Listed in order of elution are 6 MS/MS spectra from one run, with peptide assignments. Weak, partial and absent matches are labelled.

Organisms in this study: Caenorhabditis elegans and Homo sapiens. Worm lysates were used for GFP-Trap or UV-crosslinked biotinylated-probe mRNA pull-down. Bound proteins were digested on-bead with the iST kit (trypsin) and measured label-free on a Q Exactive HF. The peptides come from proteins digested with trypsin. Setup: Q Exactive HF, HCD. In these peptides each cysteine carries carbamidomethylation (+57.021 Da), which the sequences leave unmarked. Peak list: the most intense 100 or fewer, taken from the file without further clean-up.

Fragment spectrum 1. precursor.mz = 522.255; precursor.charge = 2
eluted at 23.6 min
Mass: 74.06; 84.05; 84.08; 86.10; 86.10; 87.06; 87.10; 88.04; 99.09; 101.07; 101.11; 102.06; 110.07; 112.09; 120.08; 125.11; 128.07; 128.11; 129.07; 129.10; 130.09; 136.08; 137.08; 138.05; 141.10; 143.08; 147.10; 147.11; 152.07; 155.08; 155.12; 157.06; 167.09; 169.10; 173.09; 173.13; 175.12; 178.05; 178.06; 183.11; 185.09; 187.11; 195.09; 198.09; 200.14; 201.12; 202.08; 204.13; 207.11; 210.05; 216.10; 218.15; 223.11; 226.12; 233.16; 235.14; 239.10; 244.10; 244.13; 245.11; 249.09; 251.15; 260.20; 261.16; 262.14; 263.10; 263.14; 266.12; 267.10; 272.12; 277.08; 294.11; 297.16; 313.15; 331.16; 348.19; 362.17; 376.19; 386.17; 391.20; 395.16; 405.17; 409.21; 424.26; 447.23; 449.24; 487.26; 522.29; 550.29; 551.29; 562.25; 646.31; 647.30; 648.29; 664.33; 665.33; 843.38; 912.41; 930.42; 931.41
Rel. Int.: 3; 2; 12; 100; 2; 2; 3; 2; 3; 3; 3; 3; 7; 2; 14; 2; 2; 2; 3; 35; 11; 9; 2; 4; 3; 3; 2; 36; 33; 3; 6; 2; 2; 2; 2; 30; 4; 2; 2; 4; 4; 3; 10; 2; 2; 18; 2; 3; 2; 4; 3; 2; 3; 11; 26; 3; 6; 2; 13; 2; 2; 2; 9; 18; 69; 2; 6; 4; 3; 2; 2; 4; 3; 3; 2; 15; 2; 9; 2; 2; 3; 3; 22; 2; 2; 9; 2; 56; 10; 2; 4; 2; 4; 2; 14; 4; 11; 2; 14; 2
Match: no peptide assigned

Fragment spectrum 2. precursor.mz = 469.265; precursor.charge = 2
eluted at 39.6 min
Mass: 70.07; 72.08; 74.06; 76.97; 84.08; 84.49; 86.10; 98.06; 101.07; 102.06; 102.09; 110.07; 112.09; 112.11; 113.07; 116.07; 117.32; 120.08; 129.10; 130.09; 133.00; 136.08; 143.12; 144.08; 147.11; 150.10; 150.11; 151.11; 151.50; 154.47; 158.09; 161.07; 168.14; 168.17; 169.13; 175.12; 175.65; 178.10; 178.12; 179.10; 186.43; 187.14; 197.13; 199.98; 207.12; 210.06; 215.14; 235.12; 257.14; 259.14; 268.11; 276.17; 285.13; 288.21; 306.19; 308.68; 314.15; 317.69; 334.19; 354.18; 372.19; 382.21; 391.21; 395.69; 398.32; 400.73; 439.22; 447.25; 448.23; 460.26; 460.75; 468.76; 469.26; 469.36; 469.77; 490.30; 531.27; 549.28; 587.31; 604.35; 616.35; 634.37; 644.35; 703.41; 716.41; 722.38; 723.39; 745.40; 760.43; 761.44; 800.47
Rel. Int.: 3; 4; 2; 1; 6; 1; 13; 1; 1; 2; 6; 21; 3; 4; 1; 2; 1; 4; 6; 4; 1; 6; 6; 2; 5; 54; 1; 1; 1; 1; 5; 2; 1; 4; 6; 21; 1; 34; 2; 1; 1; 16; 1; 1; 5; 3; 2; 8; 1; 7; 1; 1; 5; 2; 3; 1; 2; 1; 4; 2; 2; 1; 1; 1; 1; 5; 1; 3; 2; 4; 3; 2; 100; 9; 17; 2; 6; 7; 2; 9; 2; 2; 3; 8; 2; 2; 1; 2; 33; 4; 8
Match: HPVCRLR
Probability: 0.40
Alternatives: -
Annotation:
mz,ion
70.07,imm P
72.08,imm V
86.10,imm L/I
110.07,imm H
112.09,imm R-NH3
158.09,y1-NH3
175.12,y1
207.12,a2
235.12,b2
288.21,y2
306.19,a3
334.19,b3
382.21,b6++
400.73,y6++
460.26,precursor-H2O++
460.75,precursor-NH3++
469.26,precursor++
469.77,precursor++ isotope
587.31,y4-NH3
604.35,y4
703.41,y5
745.40,b6-H2O
800.47,y6

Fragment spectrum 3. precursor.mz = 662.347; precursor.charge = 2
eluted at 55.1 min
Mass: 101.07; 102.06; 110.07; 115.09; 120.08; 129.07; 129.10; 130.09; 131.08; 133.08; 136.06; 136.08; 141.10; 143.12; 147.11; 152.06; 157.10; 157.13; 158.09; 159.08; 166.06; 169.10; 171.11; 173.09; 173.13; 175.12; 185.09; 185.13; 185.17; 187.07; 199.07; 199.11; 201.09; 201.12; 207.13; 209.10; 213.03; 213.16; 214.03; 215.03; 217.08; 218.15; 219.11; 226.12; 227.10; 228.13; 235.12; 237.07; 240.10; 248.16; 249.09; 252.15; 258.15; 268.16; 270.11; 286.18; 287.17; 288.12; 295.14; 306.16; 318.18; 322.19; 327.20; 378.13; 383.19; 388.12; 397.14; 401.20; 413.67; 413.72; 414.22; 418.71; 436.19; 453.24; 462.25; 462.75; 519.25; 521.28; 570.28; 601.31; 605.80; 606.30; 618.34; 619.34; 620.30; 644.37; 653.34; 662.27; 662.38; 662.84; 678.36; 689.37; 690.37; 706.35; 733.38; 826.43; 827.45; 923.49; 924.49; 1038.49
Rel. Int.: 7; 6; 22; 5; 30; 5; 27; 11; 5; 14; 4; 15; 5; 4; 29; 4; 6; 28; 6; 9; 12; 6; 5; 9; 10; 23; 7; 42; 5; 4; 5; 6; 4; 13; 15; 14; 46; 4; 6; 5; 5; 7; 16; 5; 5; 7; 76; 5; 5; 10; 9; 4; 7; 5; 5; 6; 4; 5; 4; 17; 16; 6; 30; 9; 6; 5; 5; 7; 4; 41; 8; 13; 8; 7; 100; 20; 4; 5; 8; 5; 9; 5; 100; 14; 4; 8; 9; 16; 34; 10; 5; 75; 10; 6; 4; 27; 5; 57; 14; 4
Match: unidentified

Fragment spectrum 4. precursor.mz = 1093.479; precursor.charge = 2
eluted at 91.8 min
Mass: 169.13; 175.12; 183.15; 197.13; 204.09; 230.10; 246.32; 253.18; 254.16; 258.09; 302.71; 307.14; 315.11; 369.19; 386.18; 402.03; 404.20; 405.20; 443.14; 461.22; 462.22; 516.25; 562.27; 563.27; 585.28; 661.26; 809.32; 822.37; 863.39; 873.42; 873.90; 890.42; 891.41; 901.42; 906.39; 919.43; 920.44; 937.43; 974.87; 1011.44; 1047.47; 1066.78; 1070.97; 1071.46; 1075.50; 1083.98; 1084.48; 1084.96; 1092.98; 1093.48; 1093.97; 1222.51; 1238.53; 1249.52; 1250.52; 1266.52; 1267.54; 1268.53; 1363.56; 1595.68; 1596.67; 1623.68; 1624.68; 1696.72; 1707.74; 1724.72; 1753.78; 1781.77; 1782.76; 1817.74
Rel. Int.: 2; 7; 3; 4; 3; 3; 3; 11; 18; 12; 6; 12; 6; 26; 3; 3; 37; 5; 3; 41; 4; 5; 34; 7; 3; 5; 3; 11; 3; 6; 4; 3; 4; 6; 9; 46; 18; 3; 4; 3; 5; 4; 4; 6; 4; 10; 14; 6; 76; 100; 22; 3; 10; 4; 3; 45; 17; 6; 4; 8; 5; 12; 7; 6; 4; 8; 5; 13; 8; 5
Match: unidentified

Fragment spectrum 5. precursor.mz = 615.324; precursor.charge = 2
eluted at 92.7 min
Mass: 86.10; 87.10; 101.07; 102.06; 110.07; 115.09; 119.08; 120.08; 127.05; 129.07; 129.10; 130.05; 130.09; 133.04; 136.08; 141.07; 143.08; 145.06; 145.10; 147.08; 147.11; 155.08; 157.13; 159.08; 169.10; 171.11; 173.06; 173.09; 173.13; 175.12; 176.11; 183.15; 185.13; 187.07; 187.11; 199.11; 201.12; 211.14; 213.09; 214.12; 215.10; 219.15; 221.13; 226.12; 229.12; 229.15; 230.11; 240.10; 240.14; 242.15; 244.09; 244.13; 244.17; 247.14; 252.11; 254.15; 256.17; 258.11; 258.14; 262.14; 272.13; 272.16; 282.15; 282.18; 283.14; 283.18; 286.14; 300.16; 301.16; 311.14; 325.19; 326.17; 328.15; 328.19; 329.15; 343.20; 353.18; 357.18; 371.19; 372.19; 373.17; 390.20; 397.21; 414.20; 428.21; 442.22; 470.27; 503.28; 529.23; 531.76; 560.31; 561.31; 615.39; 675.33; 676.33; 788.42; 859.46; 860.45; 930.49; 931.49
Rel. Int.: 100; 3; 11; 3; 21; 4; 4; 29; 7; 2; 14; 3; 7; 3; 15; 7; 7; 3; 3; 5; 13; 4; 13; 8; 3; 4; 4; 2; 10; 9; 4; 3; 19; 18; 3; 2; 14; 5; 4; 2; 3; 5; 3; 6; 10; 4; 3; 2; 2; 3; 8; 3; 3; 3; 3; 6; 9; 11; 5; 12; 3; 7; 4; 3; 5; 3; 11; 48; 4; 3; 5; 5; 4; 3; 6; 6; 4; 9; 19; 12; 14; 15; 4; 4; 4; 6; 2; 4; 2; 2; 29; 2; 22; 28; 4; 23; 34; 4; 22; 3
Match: unidentified

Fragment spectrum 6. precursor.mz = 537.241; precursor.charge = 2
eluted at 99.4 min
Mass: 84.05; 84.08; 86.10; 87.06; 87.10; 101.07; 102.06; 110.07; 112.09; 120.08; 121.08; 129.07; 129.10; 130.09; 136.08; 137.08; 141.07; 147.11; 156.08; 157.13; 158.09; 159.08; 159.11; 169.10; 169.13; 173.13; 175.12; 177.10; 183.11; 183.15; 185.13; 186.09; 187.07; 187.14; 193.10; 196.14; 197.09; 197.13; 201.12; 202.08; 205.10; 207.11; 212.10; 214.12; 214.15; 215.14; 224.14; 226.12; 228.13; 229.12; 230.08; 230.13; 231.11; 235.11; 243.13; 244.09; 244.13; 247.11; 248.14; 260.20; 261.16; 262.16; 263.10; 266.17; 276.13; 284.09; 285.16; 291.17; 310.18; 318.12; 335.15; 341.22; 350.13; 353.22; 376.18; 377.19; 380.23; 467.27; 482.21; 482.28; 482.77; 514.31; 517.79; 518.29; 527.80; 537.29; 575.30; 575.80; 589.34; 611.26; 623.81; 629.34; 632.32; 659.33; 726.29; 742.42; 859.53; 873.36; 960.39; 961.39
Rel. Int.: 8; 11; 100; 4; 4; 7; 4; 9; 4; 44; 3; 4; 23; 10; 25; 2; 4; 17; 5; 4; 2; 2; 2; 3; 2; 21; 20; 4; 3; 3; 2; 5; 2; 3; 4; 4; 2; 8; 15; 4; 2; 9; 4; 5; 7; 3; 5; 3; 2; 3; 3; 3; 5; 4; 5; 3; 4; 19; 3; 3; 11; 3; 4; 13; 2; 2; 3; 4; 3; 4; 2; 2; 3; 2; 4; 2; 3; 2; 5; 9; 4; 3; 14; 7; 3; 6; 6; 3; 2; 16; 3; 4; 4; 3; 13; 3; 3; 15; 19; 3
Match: ISFDEFCR
Probability: 0.98
Alternatives: -
Species: Caenorhabditis elegans
Annotation:
mz,ion
84.05,imm E-H2O
86.10,imm L/I
87.10,imm L/I isotope
102.06,imm E
112.09,imm R-NH3
120.08,imm F
121.08,imm F isotope
158.09,y1-NH3
173.13,a2
175.12,y1
183.11,b2-H2O
201.12,b2
318.12,y2-NH3
335.15,y2
350.13,int. SFD
482.21,y3
611.26,y4
726.29,y5
873.36,y6
960.39,y7
961.39,y7 isotope